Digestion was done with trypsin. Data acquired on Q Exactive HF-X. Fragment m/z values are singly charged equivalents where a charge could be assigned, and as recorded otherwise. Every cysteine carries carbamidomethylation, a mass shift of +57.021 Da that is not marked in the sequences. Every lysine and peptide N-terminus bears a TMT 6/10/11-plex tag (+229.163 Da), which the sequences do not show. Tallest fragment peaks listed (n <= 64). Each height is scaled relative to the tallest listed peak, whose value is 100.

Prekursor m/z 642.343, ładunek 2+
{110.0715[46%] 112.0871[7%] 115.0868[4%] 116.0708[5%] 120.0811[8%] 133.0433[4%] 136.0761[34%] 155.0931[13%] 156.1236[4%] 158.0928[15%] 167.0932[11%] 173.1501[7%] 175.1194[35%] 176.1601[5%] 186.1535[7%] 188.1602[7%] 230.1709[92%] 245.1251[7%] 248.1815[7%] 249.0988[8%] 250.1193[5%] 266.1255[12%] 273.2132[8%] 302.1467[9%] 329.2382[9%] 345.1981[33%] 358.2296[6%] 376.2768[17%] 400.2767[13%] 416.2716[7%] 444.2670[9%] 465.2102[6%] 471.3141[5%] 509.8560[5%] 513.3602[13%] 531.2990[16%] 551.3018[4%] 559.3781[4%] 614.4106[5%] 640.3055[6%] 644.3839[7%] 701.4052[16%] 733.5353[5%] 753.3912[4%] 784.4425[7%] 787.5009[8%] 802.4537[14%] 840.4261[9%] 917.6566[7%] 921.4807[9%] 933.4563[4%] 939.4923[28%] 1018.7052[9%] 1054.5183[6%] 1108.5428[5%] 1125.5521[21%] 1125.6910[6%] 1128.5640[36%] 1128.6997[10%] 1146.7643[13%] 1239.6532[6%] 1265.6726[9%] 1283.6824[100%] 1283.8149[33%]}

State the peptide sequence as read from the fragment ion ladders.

The precursor at m/z 642.343, charge 2+, has a neutral mass of 1282.671 Da.

y ions read from the C-terminal end; the starting point is water plus a proton (19.018):
y1 175.1194: +156.1016 = R
y? 640.3055: +465.1861 = a gap of unknown composition
y? 753.3912: +113.0857 = L/I
y? 840.4261: +87.0349 = S
y? 939.4923: +99.0662 = V
Beyond the last y ion, up to the whole peptide (MH+): 344.19 = D with the terminal +229.16

b ladder, read from the N-terminal end, beginning with a proton (1.007):
b1 345.1981: +344.1908 = D with the terminal +229.16
b2 444.2670: +99.0689 = V
b3 531.2990: +87.0320 = S
b4 644.3839: +113.0849 = L/I
b5 701.4052: +57.0213 = G
b6 802.4537: +101.0485 = T

b 802.4537 plus y 175.1194 differs from the neutral mass plus two protons by 307.11 = a gap that may be C(+57.02) + F (this step gives no order)

Sequence with mass gaps: DVSLGT<307.11>R. L stands for leucine or isoleucine, which have the same mass.

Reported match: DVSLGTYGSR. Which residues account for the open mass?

Gap 307.11 -> YGS (307.117)
Total: 1282.672 Da calculated, 1282.671 Da from the precursor.

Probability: 99%
Marked peaks: precursor (1283.6824); intact tag (230.1709); y1 (175.1194); imm. Y (136.0761); b1 (345.1981); y9 (939.4923); b5 (701.4052); b3 (531.2990); y1-NH3 (158.0928); b6 (802.4537); y3-NH3 (302.1467); b2 (444.2670); y8 (840.4261); y9-H2O (921.4807); a2 (416.2716); b4 (644.3839); b6-H2O (784.4425); imm. R-NH3 (112.0871); y2-NH3 (245.1251); y6 (640.3055); y4-NH3 (465.2102); y7 (753.3912)